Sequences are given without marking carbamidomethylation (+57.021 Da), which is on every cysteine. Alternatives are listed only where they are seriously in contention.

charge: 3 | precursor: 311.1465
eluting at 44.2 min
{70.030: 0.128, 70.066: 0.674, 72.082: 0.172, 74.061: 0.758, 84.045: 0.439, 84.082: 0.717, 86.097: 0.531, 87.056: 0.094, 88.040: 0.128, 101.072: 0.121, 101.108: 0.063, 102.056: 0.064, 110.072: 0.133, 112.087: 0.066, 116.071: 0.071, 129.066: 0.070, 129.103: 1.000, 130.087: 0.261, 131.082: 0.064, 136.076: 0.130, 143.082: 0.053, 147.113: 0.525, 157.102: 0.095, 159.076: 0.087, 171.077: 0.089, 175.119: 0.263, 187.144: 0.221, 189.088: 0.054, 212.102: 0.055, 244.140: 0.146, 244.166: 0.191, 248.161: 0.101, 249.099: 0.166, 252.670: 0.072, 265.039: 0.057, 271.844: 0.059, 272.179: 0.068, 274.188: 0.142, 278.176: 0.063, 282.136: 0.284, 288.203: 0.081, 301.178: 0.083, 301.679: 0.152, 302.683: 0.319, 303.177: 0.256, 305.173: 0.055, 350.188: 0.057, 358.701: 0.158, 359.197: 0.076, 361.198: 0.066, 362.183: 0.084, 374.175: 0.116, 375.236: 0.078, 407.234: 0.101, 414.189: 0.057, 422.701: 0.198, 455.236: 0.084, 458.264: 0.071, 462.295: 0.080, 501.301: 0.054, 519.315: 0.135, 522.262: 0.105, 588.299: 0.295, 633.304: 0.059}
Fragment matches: y(1) +K 147.113, y(1)(2+) 74.061, y(5) 633.304, y(6)(2+) +N 374.175, y(7)(2+) +P 422.701, y(7)(3+) 282.136, y(1)-18 129.103, y(1)-17 130.087, y(7)-17(2+) 414.189, imm P 70.066, imm K-17 84.082, imm N 87.056, imm D 88.040, imm K 101.108, imm H 110.072, imm Y 136.076
Candidates, best first:
1. SPNHDYAK (confidence 0.98)
Formula: C40H58N12O14 | Bonds covered: 4 of 7 | Source protein: Cysteine--tRNA ligase (YNL247W, P53852) | Measured neutral mass: 930.418 Da | Order not fixed by the main ion series: H4-A7

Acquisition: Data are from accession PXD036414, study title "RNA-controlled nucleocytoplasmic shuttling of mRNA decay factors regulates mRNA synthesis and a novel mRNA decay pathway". Biological source: Saccharomyces cerevisiae. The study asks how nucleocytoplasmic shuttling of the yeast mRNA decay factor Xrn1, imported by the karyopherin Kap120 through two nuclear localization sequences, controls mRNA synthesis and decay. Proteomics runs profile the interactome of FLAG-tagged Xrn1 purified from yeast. Peptides were produced with trypsin as the protease. Setup: Q Exactive, HCD.